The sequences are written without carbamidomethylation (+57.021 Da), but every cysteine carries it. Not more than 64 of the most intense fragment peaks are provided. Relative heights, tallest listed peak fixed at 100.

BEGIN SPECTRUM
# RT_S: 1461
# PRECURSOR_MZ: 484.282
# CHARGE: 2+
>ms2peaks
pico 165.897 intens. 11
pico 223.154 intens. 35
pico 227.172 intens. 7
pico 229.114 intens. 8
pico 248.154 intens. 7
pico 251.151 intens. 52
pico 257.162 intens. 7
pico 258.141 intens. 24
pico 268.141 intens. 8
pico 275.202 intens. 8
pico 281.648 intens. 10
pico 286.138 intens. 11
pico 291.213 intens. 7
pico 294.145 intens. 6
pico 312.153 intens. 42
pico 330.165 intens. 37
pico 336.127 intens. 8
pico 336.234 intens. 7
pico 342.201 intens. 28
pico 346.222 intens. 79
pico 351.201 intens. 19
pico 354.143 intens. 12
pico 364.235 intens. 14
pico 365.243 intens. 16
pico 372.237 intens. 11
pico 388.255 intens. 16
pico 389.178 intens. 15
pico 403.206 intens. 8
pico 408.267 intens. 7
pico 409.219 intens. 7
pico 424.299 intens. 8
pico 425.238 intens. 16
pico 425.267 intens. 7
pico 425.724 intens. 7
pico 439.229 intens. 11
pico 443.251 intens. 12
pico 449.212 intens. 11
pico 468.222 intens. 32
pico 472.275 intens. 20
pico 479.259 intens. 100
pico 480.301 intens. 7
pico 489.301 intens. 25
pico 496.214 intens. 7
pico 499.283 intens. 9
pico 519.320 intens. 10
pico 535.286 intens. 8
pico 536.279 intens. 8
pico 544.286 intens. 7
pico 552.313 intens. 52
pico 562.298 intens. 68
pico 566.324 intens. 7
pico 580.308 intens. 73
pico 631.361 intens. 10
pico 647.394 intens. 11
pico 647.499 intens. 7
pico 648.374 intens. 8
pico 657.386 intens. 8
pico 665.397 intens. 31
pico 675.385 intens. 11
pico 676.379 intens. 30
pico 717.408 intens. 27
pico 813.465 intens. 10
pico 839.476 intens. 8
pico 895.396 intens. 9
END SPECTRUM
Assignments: 223.154 (a2) | 251.151 (b2) | 257.162 (y2-H2O) | 258.141 (y2-NH3) | 281.648 (b5-H2O++) | 312.153 (internal-LDT-H2O) | 330.165 (internal-LDT) | 336.234 (a3) | 342.201 (internal-LLD) | 346.222 (b3-H2O) | 364.235 (b3) | 388.255 (y3) | 443.251 (internal-LLDT) | 472.275 (y4-NH3) | 479.259 (b4) | 489.301 (y4) | 552.313 (a5) | 562.298 (b5-H2O) | 580.308 (b5) | 675.385 (b6-H2O) | 717.408 (y6) | 813.465 (y7-NH3)
Peptide: HLLDTLQK
Confidence: high, 90%
Close rivals: -
Mods: none
Elemental formula: C43H74N12O13
Monoisotopic mass: 966.5498 Da
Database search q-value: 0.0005
Observed mass: 966.549 Da

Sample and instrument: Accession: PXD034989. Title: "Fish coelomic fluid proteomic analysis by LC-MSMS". Proteolysis was carried out with trypsin. MS used: timsTOF Pro.